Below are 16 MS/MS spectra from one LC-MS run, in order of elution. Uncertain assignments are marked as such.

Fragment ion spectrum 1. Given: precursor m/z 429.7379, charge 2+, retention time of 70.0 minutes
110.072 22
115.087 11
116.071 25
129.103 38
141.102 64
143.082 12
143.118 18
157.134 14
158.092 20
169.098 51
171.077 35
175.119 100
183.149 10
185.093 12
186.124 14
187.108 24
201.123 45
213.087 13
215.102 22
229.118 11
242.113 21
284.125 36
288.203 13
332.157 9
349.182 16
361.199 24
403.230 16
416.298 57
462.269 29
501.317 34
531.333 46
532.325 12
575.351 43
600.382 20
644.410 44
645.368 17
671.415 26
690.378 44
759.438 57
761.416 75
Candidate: PADLLSSR [firm, 99%]
Mods: none; Error: +0.7 ppm; Protein: ATP phosphoribosyltransferase regulatory subunit (hisZ, Q7WHP0); Residues: 112-119
Fragment assignments:
110.072 22 ?
115.087 11 ?
116.071 25 ?
129.103 38 ?
141.102 64 a(2)
143.082 12 ?
143.118 18 ?
157.134 14 ?
158.092 20 y(1)-17
169.098 51 b(2)
171.077 35 ?
175.119 100 y(1)
183.149 10 ?
185.093 12 ?
186.124 14 ?
187.108 24 ?
201.123 45 internal LS
213.087 13 ?
215.102 22 ?
229.118 11 internal DL
242.113 21 ?
284.125 36 b(3)
288.203 13 ?
332.157 9 y(3)-17
349.182 16 y(3)
361.199 24 ?
403.230 16 ?
416.298 57 ?
462.269 29 y(4)
501.317 34 ?
531.333 46 ?
532.325 12 ?
575.351 43 y(5)
600.382 20 ?
644.410 44 ?
645.368 17 ?
671.415 26 ?
690.378 44 y(6)
759.438 57 ?
761.416 75 y(7)

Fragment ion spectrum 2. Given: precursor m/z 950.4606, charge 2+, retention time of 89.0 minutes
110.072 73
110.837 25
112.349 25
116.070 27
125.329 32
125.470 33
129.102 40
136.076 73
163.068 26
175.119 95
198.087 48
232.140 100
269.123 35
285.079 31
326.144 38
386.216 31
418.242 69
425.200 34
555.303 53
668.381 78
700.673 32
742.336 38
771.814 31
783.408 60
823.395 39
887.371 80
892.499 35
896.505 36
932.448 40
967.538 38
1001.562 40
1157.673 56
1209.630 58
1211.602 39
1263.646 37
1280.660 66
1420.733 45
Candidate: AAGSQGM(ox)AGGQAIDLHSVGR picked at isotope +1 [firm, 99%]
Mods: oxidation on M7; Protein: Polyprenyl synthetase (L490_1703, A0ABR4RDP8); Residues: 156-175
Fragment assignments:
110.072 73 imm. H
110.837 25 ?
112.349 25 ?
116.070 27 ?
125.329 32 ?
125.470 33 ?
129.102 40 ?
136.076 73 ?
163.068 26 ?
175.119 95 y(1)
198.087 48 ?
232.140 100 y(2)
269.123 35 b(4)-18
285.079 31 ?
326.144 38 ?
386.216 31 ?
418.242 69 y(4)
425.200 34 ?
555.303 53 y(5)
668.381 78 y(6)
700.673 32 ?
742.336 38 ?
771.814 31 ?
783.408 60 y(7)
823.395 39 ?
887.371 80 ?
892.499 35 ?
896.505 36 y(8)
932.448 40 ?
967.538 38 y(9)
1001.562 40 ?
1157.673 56 ?
1209.630 58 y(12)
1211.602 39 ?
1263.646 37 y(13)-17
1280.660 66 y(13)
1420.733 45 y(15)-64

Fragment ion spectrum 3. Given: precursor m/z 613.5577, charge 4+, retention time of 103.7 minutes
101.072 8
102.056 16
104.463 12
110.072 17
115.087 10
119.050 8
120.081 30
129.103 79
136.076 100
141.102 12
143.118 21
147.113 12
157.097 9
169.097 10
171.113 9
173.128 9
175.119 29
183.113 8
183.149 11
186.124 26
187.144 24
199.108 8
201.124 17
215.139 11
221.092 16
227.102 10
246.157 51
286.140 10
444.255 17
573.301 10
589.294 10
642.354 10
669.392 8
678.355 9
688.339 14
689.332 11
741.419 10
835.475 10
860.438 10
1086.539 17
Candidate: YGVEVGKSEETGKPEATVEVDAR picked at isotope +1 [good, 90%]
Mods: none; Protein: PF06097 family protein (L490_0613, A0ABR4RM53); Residues: 72-94
Fragment assignments:
101.072 8 ?
102.056 16 imm. E
104.463 12 ?
110.072 17 ?
115.087 10 ?
119.050 8 ?
120.081 30 ?
129.103 79 ?
136.076 100 imm. Y
141.102 12 ?
143.118 21 ?
147.113 12 ?
157.097 9 ?
169.097 10 ?
171.113 9 ?
173.128 9 ?
175.119 29 y(1)
183.113 8 ?
183.149 11 ?
186.124 26 ?
187.144 24 ?
199.108 8 ?
201.124 17 ?
215.139 11 ?
221.092 16 b(2)
227.102 10 ?
246.157 51 y(2)
286.140 10 internal GVE
444.255 17 ?
573.301 10 ?
589.294 10 y(5)
642.354 10 ?
669.392 8 ?
678.355 9 ?
688.339 14 ?
689.332 11 ?
741.419 10 ?
835.475 10 ?
860.438 10 ?
1086.539 17 y(10)

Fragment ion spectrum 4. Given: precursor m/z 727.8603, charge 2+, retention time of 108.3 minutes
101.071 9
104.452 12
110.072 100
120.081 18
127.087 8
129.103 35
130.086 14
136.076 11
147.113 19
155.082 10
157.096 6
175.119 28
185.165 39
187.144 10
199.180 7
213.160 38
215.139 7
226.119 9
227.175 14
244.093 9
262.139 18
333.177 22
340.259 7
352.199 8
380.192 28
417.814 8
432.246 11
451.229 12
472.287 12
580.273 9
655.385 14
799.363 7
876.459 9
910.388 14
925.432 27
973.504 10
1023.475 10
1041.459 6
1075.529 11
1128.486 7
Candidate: (fo)-TLHAESDQLVADK [fair, 70%]
Fragment assignments:
101.071 9 imm. Q
104.452 12 ?
110.072 100 imm. H
120.081 18 ?
127.087 8 ?
129.103 35 y(1)-18
130.086 14 y(1)-17
136.076 11 ?
147.113 19 y(1)
155.082 10 ?
157.096 6 ?
175.119 28 ?
185.165 39 internal LV-28
187.144 10 ?
199.180 7 ?
213.160 38 internal LV
215.139 7 a(2)
226.119 9 ?
227.175 14 ?
244.093 9 internal DQ
262.139 18 y(2)
333.177 22 y(3)
340.259 7 ?
352.199 8 a(3)
380.192 28 b(3)
417.814 8 ?
432.246 11 y(4)
451.229 12 b(4)
472.287 12 ?
580.273 9 b(5)
655.385 14 ?
799.363 7 ?
876.459 9 ?
910.388 14 b(8)
925.432 27 ?
973.504 10 ?
1023.475 10 b(9)
1041.459 6 ?
1075.529 11 y(10)
1128.486 7 ?

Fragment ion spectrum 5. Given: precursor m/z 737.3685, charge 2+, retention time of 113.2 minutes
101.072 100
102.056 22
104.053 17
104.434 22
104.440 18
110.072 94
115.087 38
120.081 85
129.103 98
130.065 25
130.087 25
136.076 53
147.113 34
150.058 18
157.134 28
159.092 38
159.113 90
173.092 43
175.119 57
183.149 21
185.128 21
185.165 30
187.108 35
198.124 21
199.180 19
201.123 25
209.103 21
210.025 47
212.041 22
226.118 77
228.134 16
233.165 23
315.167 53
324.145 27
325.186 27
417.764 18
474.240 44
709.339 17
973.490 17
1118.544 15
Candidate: SVQWHAYKPQVM [firm, 99%]
Mods: none; Error: -0.7 ppm; Protein: Large ribosomal subunit protein bL25 (rplY, Q7WNY3); Residues: 76-87
Fragment assignments:
101.072 100 imm. Q
102.056 22 ?
104.053 17 imm. M
104.434 22 ?
104.440 18 ?
110.072 94 imm. H
115.087 38 ?
120.081 85 ?
129.103 98 ?
130.065 25 ?
130.087 25 ?
136.076 53 imm. Y
147.113 34 ?
150.058 18 y(1)
157.134 28 ?
159.092 38 imm. W
159.113 90 a(2)
173.092 43 ?
175.119 57 ?
183.149 21 ?
185.128 21 ?
185.165 30 ?
187.108 35 b(2)
198.124 21 ?
199.180 19 ?
201.123 25 ?
209.103 21 ?
210.025 47 ?
212.041 22 ?
226.118 77 ?
228.134 16 ?
233.165 23 ?
315.167 53 b(3)
324.145 27 ?
325.186 27 internal PQV
417.764 18 ?
474.240 44 y(4)
709.339 17 b(6)
973.490 17 y(8)
1118.544 15 ?

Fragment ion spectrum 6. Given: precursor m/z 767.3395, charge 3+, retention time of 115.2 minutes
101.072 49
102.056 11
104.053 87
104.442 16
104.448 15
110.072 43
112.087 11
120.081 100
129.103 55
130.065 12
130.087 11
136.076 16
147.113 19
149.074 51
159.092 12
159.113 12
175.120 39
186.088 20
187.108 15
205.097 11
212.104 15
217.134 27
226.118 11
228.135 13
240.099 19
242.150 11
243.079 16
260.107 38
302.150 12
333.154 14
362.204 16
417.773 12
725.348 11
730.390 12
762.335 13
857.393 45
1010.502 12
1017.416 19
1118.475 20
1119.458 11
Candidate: MQQGFFSVQQTC(cam)PTC(cam)HGTGK picked at isotope +1 [good, 85%]
Mods: carbamidomethylation on C12 and carbamidomethylation on C15; Protein: Chaperone protein DnaJ (dnaJ, Q7WGI5); Residues: 174-193
Fragment assignments:
101.072 49 imm. Q
102.056 11 ?
104.053 87 imm. M
104.442 16 ?
104.448 15 ?
110.072 43 imm. H
112.087 11 ?
120.081 100 imm. F
129.103 55 y(1)-18
130.065 12 ?
130.087 11 y(1)-17
136.076 16 ?
147.113 19 y(1)
149.074 51 ?
159.092 12 ?
159.113 12 ?
175.120 39 ?
186.088 20 internal QG
187.108 15 y(2)-17
205.097 11 internal GF
212.104 15 ?
217.134 27 ?
226.118 11 ?
228.135 13 internal VQ
240.099 19 ?
242.150 11 ?
243.079 16 b(2)-17
260.107 38 b(2)
302.150 12 ?
333.154 14 internal QGF
362.204 16 y(4)
417.773 12 ?
725.348 11 ?
730.390 12 ?
762.335 13 ?
857.393 45 y(8)
1010.502 12 ?
1017.416 19 ?
1118.475 20 y(10)
1119.458 11 ?

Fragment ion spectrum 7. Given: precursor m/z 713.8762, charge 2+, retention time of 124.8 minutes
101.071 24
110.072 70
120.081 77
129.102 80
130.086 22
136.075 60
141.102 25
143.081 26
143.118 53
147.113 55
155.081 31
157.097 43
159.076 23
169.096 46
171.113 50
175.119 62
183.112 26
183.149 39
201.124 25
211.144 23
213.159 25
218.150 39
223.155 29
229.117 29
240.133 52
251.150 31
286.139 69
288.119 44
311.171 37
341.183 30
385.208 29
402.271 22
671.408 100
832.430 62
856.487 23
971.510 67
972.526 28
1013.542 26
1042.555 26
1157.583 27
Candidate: VGLDAN(deam)GQPTAALAK [firm, 99%]
Mods: deamidation on N6; Error: -6.0 ppm; Protein: Glycine--tRNA ligase beta subunit (glyS, A0ABR4RBW3); Residues: 83-97
Fragment assignments:
101.071 24 imm. Q
110.072 70 ?
120.081 77 ?
129.102 80 a(2)
130.086 22 y(1)-17
136.075 60 ?
141.102 25 ?
143.081 26 ?
143.118 53 ?
147.113 55 y(1)
155.081 31 ?
157.097 43 b(2)
159.076 23 ?
169.096 46 ?
171.113 50 ?
175.119 62 ?
183.112 26 ?
183.149 39 ?
201.124 25 y(2)-17
211.144 23 ?
213.159 25 ?
218.150 39 y(2)
223.155 29 ?
229.117 29 ?
240.133 52 ?
251.150 31 ?
286.139 69 internal GLD
288.119 44 ?
311.171 37 ?
341.183 30 internal PTAA
385.208 29 b(4)
402.271 22 y(4)
671.408 100 y(7)
832.430 62 ?
856.487 23 y(9)
971.510 67 y(10)
972.526 28 ?
1013.542 26 ?
1042.555 26 y(11)
1157.583 27 y(12)

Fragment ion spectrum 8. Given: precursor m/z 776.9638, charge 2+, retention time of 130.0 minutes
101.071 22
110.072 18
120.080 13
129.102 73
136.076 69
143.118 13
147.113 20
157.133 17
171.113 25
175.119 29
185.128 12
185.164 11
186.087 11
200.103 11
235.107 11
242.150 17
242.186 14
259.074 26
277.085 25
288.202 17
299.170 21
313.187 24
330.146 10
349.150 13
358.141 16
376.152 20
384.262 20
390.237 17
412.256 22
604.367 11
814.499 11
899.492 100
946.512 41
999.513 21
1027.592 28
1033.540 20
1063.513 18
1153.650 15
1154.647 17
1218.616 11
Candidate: VAAGLLKPSAGVAELR picked at isotope +1 [firm, 99%]
Mods: none; Protein: ABC transporter, ATP-binding protein (L490_0929, A0ABR4RHD9); Residues: 61-76
Fragment assignments:
101.071 22 ?
110.072 18 ?
120.080 13 ?
129.102 73 ?
136.076 69 ?
143.118 13 a(2)
147.113 20 ?
157.133 17 ?
171.113 25 b(2)
175.119 29 y(1)
185.128 12 ?
185.164 11 ?
186.087 11 ?
200.103 11 internal AAG
235.107 11 ?
242.150 17 b(3)
242.186 14 ?
259.074 26 ?
277.085 25 ?
288.202 17 y(2)
299.170 21 b(4)
313.187 24 internal KPS
330.146 10 ?
349.150 13 ?
358.141 16 ?
376.152 20 ?
384.262 20 a(5)
390.237 17 ?
412.256 22 b(5)
604.367 11 ?
814.499 11 ?
899.492 100 y(9)
946.512 41 ?
999.513 21 ?
1027.592 28 y(10)
1033.540 20 ?
1063.513 18 ?
1153.650 15 ?
1154.647 17 ?
1218.616 11 ?

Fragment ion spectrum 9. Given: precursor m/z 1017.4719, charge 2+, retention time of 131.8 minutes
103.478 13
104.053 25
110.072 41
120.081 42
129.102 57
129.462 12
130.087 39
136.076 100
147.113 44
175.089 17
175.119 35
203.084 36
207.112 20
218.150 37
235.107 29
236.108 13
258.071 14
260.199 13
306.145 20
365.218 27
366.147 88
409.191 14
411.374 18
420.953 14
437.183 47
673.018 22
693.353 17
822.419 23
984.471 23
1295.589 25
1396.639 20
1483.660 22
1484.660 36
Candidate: MAYALSTSSHYGAGAEAFAK picked at isotope +1 [firm, 99%]
Mods: none; Protein: ABC transporter, substrate-binding protein, family 7 domain protein (L490_3274, A0ABR4RHN0); Residues: 30-49
Fragment assignments:
103.478 13 ?
104.053 25 imm. M
110.072 41 imm. H
120.081 42 imm. F
129.102 57 y(1)-18
129.462 12 ?
130.087 39 y(1)-17
136.076 100 imm. Y
147.113 44 y(1)
175.089 17 a(2)
175.119 35 ?
203.084 36 b(2)
207.112 20 internal AY-28
218.150 37 y(2)
235.107 29 internal AY
236.108 13 ?
258.071 14 ?
260.199 13 ?
306.145 20 internal AYA
365.218 27 y(3)
366.147 88 b(3)
409.191 14 a(4)
411.374 18 ?
420.953 14 ?
437.183 47 b(4)
673.018 22 ?
693.353 17 y(7)
822.419 23 ?
984.471 23 y(10)
1295.589 25 y(13)
1396.639 20 y(14)
1483.660 22 y(15)
1484.660 36 y(15) iso1

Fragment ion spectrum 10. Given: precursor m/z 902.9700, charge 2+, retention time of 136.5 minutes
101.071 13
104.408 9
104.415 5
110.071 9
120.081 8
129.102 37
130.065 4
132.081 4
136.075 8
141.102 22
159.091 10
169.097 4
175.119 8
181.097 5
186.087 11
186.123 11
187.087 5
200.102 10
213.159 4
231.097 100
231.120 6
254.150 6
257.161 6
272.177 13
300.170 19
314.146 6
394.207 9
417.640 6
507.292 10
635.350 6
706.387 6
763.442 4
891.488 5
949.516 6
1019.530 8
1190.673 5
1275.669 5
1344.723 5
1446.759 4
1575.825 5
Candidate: LWAGKPGPAALQAQGQPD [fair, 75%]
Fragment assignments:
101.071 13 imm. Q
104.408 9 ?
104.415 5 ?
110.071 9 ?
120.081 8 ?
129.102 37 ?
130.065 4 ?
132.081 4 ?
136.075 8 ?
141.102 22 ?
159.091 10 imm. W
169.097 4 ?
175.119 8 ?
181.097 5 ?
186.087 11 ?
186.123 11 ?
187.087 5 ?
200.102 10 ?
213.159 4 ?
231.097 100 y(2)
231.120 6 ?
254.150 6 ?
257.161 6 internal AGK
272.177 13 a(2)
300.170 19 b(2)
314.146 6 internal QGQ
394.207 9 internal PGPAA
417.640 6 ?
507.292 10 internal PGPAAL
635.350 6 ?
706.387 6 ?
763.442 4 ?
891.488 5 ?
949.516 6 b(10)
1019.530 8 ?
1190.673 5 b(12)
1275.669 5 ?
1344.723 5 ?
1446.759 4 b(15)
1575.825 5 ?

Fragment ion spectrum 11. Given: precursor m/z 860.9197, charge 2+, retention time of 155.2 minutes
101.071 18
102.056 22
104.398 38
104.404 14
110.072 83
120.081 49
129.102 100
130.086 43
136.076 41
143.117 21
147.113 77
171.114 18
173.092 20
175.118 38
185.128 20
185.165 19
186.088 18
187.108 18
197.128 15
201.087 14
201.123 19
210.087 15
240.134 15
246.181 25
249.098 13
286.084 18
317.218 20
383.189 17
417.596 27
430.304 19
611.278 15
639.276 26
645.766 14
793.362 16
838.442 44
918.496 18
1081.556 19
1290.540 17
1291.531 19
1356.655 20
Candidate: ASVDEHYEMIDLAVK picked at isotope +1 [good, 90%]
Mods: none; Protein: FCD domain protein (L490_0221, A0ABR4RLL0); Residues: 175-189
Fragment assignments:
101.071 18 ?
102.056 22 imm. E
104.398 38 ?
104.404 14 ?
110.072 83 imm. H
120.081 49 ?
129.102 100 y(1)-18
130.086 43 y(1)-17
136.076 41 imm. Y
143.117 21 ?
147.113 77 y(1)
171.114 18 ?
173.092 20 ?
175.118 38 ?
185.128 20 ?
185.165 19 ?
186.088 18 ?
187.108 18 ?
197.128 15 ?
201.087 14 ?
201.123 19 ?
210.087 15 ?
240.134 15 b(3)-18
246.181 25 y(2)
249.098 13 ?
286.084 18 ?
317.218 20 y(3)
383.189 17 ?
417.596 27 ?
430.304 19 y(4)
611.278 15 a(6)
639.276 26 b(6)
645.766 14 b(11)^2
793.362 16 ?
838.442 44 ?
918.496 18 y(8)
1081.556 19 y(9)
1290.540 17 b(11)
1291.531 19 ?
1356.655 20 ?

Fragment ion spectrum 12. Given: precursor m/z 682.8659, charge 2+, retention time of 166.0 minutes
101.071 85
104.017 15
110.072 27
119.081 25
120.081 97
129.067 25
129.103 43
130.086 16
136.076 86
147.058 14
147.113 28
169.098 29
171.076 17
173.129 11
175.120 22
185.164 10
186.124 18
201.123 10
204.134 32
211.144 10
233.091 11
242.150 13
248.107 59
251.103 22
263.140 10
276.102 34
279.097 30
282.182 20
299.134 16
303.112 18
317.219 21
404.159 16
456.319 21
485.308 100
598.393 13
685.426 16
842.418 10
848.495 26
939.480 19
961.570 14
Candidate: TC(pam)QLYSLPALGK [fair, 75%]
Fragment assignments:
101.071 85 imm. Q
104.017 15 ?
110.072 27 ?
119.081 25 ?
120.081 97 ?
129.067 25 ?
129.103 43 y(1)-18
130.086 16 y(1)-17
136.076 86 imm. Y
147.058 14 ?
147.113 28 y(1)
169.098 29 internal PA
171.076 17 ?
173.129 11 internal SL-28
175.120 22 ?
185.164 10 ?
186.124 18 y(2)-18
201.123 10 internal SL
204.134 32 y(2)
211.144 10 internal LP
233.091 11 internal YS-18
242.150 13 internal QL
248.107 59 a(2)
251.103 22 internal YS
263.140 10 ?
276.102 34 b(2)
279.097 30 ?
282.182 20 internal LPA
299.134 16 ?
303.112 18 internal C(pam)Q
317.219 21 y(3)
404.159 16 b(3)
456.319 21 ?
485.308 100 y(5)
598.393 13 y(6)
685.426 16 y(7)
842.418 10 ?
848.495 26 y(8)
939.480 19 ?
961.570 14 y(9)

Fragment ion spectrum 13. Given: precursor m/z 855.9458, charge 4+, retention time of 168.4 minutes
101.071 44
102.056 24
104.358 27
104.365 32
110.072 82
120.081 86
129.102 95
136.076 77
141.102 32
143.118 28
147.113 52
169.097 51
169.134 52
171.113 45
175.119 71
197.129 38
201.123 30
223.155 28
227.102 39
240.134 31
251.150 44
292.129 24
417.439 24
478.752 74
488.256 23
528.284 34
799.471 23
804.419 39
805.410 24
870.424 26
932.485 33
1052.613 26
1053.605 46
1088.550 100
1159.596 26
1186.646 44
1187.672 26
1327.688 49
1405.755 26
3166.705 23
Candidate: HLTIDHGVTVIPVSAFYQNPAAPESNHHLVR picked at isotope +1 [tentative, 55%]
Fragment assignments:
101.071 44 imm. Q
102.056 24 imm. E
104.358 27 ?
104.365 32 ?
110.072 82 imm. H
120.081 86 imm. F
129.102 95 ?
136.076 77 imm. Y
141.102 32 internal PA-28
143.118 28 ?
147.113 52 ?
169.097 51 internal PA
169.134 52 internal PV-28
171.113 45 ?
175.119 71 y(1)
197.129 38 internal PV
201.123 30 internal VT
223.155 28 a(2)
227.102 39 internal PE
240.134 31 internal PAA
251.150 44 b(2)
292.129 24 internal YQ
417.439 24 ?
478.752 74 b(9)-18^2
488.256 23 ?
528.284 34 b(10)-18^2
799.471 23 ?
804.419 39 ?
805.410 24 ?
870.424 26 ?
932.485 33 ?
1052.613 26 ?
1053.605 46 ?
1088.550 100 y(9)
1159.596 26 y(10)
1186.646 44 b(11)
1187.672 26 ?
1327.688 49 y(12)
1405.755 26 ?
3166.705 23 ?

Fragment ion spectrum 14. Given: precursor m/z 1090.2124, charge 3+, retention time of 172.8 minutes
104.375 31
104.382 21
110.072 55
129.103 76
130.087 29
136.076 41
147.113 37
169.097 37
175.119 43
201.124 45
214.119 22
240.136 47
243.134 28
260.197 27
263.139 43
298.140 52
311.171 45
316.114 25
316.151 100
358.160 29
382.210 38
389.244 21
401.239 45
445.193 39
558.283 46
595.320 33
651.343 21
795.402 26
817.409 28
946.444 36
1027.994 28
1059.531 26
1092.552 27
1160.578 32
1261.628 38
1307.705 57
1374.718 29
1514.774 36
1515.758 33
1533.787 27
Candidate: LSDIELDEAVKPSNSHSALTTLEENGQEIK picked at isotope +1 [fair, 80%]; else LSDIELDEAVKPSN(deam)SHSALTTLEENGQEIK [speculative, 5%]
A deamidated peptide is hard to tell from a heavier isotope of the unmodified one.
Protein: Peroxidase (BB2478, A0A0H3LMA6); Residues: 209-238
Fragment assignments for the leading candidate:
104.375 31 ?
104.382 21 ?
110.072 55 imm. H
129.103 76 y(1)-18
130.087 29 y(1)-17
136.076 41 ?
147.113 37 y(1)
169.097 37 ?
175.119 43 ?
201.124 45 b(2)
214.119 22 ?
240.136 47 ?
243.134 28 internal IE
260.197 27 y(2)
263.139 43 ?
298.140 52 b(3)-18
311.171 45 ?
316.114 25 internal DEA
316.151 100 b(3)
358.160 29 internal DIE
382.210 38 ?
389.244 21 y(3)
401.239 45 ?
445.193 39 internal SDIE
558.283 46 b(5)
595.320 33 ?
651.343 21 ?
795.402 26 ?
817.409 28 y(7)
946.444 36 y(8)
1027.994 28 y(19)^2
1059.531 26 y(9)
1092.552 27 ?
1160.578 32 y(10)
1261.628 38 y(11)
1307.705 57 ?
1374.718 29 y(12)
1514.774 36 y(14)-18
1515.758 33 y(14)-17
1533.787 27 ?

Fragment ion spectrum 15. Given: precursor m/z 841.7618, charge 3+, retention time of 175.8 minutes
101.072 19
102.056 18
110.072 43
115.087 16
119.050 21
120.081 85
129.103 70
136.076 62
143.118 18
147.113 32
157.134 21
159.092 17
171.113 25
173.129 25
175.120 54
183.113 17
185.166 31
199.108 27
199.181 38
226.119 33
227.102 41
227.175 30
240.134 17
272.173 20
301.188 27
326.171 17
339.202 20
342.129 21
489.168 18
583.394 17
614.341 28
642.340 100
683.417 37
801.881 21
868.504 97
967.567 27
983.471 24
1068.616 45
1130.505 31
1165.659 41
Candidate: FRD(-h2o)GAIPEDM(ox)PEVTVGGAPQGILR [speculative, 35%]
Fragment assignments:
101.072 19 imm. Q
102.056 18 imm. E
110.072 43 ?
115.087 16 ?
119.050 21 ?
120.081 85 imm. F
129.103 70 ?
136.076 62 ?
143.118 18 ?
147.113 32 ?
157.134 21 ?
159.092 17 ?
171.113 25 ?
173.129 25 ?
175.120 54 y(1)
183.113 17 ?
185.166 31 ?
199.108 27 ?
199.181 38 ?
226.119 33 internal GAP
227.102 41 ?
227.175 30 ?
240.134 17 ?
272.173 20 ?
301.188 27 ?
326.171 17 internal PEV
339.202 20 internal GAIP
342.129 21 internal PED
489.168 18 internal PEDM(ox)
583.394 17 ?
614.341 28 a(6)
642.340 100 b(6)
683.417 37 y(6)
801.881 21 ?
868.504 97 y(9)
967.567 27 y(10)
983.471 24 b(9)
1068.616 45 y(11)
1130.505 31 b(10)
1165.659 41 ?

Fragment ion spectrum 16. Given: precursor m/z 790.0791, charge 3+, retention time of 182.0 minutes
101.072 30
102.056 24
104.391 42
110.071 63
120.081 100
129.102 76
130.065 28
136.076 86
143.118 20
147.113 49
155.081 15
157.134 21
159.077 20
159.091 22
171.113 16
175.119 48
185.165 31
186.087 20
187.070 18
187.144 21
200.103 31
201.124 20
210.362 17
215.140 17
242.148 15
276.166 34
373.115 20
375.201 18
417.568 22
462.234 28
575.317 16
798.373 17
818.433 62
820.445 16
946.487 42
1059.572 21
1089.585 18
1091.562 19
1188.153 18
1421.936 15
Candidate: KDVNPDEAVAAGAAIQGSVLSGE(me)R [tentative, 40%]
Fragment assignments:
101.072 30 imm. Q
102.056 24 imm. E
104.391 42 ?
110.071 63 ?
120.081 100 ?
129.102 76 ?
130.065 28 ?
136.076 86 ?
143.118 20 ?
147.113 49 ?
155.081 15 ?
157.134 21 ?
159.077 20 ?
159.091 22 ?
171.113 16 ?
175.119 48 y(1)
185.165 31 ?
186.087 20 ?
187.070 18 ?
187.144 21 ?
200.103 31 internal AAG
201.124 20 ?
210.362 17 ?
215.140 17 ?
242.148 15 internal AVA
276.166 34 ?
373.115 20 ?
375.201 18 y(3)
417.568 22 ?
462.234 28 y(4)
575.317 16 y(5)
798.373 17 b(7)
818.433 62 y(8)
820.445 16 ?
946.487 42 y(9)
1059.572 21 y(10)
1089.585 18 ?
1091.562 19 ?
1188.153 18 ?
1421.936 15 ?

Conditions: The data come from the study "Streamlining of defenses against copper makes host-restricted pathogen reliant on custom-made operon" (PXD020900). Sample from Bordetella bronchiseptica. The study examines how Bordetella species cope with copper excess. Bacteria grown in Stainer-Scholte medium with or without 2 mM CuSO4 were analysed by shotgun proteomics of soluble and insoluble fractions to find copper-induced proteins. Sample conditions: material: cells; medium: Stainer-Scholte medium. Proteolysis was carried out with trypsin. Instrument of acquisition: Q Exactive.